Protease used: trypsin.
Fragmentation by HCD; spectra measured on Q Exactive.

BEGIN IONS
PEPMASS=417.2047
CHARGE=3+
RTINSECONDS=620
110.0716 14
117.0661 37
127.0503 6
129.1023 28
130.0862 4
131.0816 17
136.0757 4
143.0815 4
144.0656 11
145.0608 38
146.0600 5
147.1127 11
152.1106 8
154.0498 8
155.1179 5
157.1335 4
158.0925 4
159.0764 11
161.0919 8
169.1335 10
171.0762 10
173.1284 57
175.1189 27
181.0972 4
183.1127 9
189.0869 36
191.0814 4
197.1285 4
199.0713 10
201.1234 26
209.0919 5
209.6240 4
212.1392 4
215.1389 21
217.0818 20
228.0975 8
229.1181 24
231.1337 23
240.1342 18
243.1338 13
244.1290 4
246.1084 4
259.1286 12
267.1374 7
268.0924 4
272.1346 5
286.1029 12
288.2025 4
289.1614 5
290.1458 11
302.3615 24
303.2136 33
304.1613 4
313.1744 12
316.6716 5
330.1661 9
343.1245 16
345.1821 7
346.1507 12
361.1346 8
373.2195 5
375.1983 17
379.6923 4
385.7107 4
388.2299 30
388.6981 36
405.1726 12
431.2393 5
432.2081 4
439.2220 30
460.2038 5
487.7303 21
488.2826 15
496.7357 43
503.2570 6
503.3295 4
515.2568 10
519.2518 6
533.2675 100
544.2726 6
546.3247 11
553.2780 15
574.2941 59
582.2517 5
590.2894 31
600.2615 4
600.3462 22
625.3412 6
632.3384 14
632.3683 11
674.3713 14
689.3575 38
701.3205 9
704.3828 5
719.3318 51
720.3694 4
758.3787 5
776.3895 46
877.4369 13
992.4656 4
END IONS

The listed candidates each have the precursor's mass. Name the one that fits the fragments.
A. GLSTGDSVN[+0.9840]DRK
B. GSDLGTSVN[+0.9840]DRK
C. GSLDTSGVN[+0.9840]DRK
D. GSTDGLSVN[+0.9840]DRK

C, namely GSLDTSGVN[+0.9840]DRK. Per candidate, the matched b and y ions number 10 for A, 12 for B, 18 for C and 12 for D.

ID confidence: 0.98
Peaks accounted for: 117.0661 [a2], 127.0503 [b2-H2O], 129.1023 [y1-H2O], 130.0862 [y1-NH3], 145.0608 [b2], 147.1127 [y1], 152.1106 [y2++], 209.6240 [y3++], 228.0975 [int(TSG-H2O)], 240.1342 [b3-H2O], 244.1290 [int(SGV)], 246.1084 [int(TSG)], 267.1374 [y4++], 303.2136 [y2], 316.6716 [y5++], 330.1661 [int(LDT)], 345.1821 [y6++], 361.1346 [int(DTSG)], 379.6923 [y7-H2O++], 388.6981 [y7++], 439.2220 [y8++], 487.7303 [y9-H2O++], 496.7357 [y9++], 515.2568 [y4-H2O], 533.2675 [y4], 544.2726 [y10-H2O++], 553.2780 [y10++], 600.2615 [b7-H2O], 632.3384 [y5], 689.3575 [y6], 758.3787 [y7-H2O], 776.3895 [y7], 877.4369 [y8], 992.4656 [y9]